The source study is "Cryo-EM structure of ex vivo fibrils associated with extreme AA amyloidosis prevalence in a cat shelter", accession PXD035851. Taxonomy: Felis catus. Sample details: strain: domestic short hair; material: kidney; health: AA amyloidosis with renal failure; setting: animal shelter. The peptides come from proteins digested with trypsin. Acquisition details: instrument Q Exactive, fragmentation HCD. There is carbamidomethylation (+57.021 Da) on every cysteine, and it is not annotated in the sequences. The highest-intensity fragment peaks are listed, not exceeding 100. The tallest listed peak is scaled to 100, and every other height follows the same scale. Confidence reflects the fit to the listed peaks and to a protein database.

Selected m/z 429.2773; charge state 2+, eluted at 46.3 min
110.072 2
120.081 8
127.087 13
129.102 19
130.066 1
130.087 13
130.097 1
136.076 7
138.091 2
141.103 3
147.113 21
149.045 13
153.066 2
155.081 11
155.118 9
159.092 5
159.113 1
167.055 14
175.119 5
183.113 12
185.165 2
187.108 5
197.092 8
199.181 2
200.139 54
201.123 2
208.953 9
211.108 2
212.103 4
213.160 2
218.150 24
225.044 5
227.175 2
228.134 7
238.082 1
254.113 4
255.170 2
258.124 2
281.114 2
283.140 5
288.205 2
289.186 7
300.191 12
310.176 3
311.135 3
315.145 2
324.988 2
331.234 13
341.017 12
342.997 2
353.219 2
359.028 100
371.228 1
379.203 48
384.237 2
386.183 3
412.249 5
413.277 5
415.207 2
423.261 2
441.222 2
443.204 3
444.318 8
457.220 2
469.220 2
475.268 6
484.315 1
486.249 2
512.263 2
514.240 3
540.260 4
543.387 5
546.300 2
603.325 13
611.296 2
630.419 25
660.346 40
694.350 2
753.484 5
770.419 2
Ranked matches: {"NLSVILAK": "99%"}
PTMs: none
Chemical formula: C39H72N10O11
Monoisotopic mass: 856.5382 Da
Precursor mass error: +2.1 ppm
Explained intensity: 31%
Protein match: LDL receptor related protein associated protein 1 (LRPAP1, A0ABI7ZB08)
Residues: 214-221
Measured neutral mass: 856.540 Da
Assigned peaks: 129.102 y(1)-H2O, 130.087 y(1)-NH3, 147.113 y(1), 200.139 a(2), 201.123 y(2)-NH3, 211.108 b(2)-NH3, 218.150 y(2), 228.134 b(2), 300.191 LSV internal, 331.234 y(3), 413.277 LSVI internal, 444.318 y(4), 543.387 y(5), 630.419 y(6)